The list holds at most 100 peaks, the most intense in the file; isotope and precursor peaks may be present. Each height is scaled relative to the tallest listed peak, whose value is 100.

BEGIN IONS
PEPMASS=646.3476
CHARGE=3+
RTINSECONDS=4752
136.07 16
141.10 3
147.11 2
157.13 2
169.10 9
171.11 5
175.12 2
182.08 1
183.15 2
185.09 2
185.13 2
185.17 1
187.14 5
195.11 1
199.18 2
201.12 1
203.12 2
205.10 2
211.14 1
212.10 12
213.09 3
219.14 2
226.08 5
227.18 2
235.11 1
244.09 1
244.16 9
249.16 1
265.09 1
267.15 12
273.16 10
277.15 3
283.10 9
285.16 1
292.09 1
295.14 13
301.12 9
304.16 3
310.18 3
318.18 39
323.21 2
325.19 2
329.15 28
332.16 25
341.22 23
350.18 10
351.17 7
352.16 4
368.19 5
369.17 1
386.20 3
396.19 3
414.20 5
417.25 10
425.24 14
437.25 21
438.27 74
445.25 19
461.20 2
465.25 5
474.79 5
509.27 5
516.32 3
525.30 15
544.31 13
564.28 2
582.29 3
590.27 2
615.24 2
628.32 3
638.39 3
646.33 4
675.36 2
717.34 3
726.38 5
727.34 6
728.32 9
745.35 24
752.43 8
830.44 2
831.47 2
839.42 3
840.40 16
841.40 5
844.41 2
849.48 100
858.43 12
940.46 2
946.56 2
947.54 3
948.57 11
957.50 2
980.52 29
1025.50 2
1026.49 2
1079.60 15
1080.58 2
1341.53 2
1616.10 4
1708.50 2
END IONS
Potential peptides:
1. ENGIPAYIVMPNISPPPK	secure
Formula: C89H141N21O25S; Error: +4.2 ppm; Intensity explained: 63%; Cleavages seen: 15 of 17; Taxon: Sordaria macrospora; Precursor neutral mass: 1936.021 Da; Order not fixed by the main ion series: E1-N2, P5-A6
Peak annotations: internal PA-CO at 141.10; y1 at 147.11; internal PA at 169.10; y3(2+) at 171.11; internal IP-CO at 183.15; internal SP at 185.09; internal PP at 195.11; internal IS at 201.12; internal IP at 211.14; internal PN at 212.10; b2-H2O at 226.08; internal AY at 235.11; b2 at 244.09; y2 at 244.16; internal YI-CO at 249.16; internal YI at 277.15; b3-H2O at 283.10; internal NGI at 285.16; b3 at 301.12; y3-H2O at 323.21; internal PNI at 325.19; internal PAY at 332.16; y3 at 341.22; a4 at 386.20; b4-H2O at 396.19; b4 at 414.20; y8(2+) at 425.24; y4 at 438.27; internal IPAY at 445.25; internal PNISP at 509.27; y5 at 525.30; internal PAYIV at 544.31; b6-H2O at 564.28; b6 at 582.29; y6 at 638.39; b7-H2O at 727.34; b7-NH3 at 728.32; b7 at 745.35; y7 at 752.43; a8 at 830.44; y8-H2O at 831.47; y8 at 849.48; b8 at 858.43; b9-NH3 at 940.46; b9 at 957.50; y9 at 980.52; y10 at 1079.60

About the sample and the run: Species of origin: Sordaria macrospora. Conditions of this sample: strain: R19027 (wild type); genotype: wild type; genome: PRJNA391581; material: mycelium; time: 7 days; medium: BMM liquid medium; method: trypsin digestion, pH 8. Digestion was done with trypsin.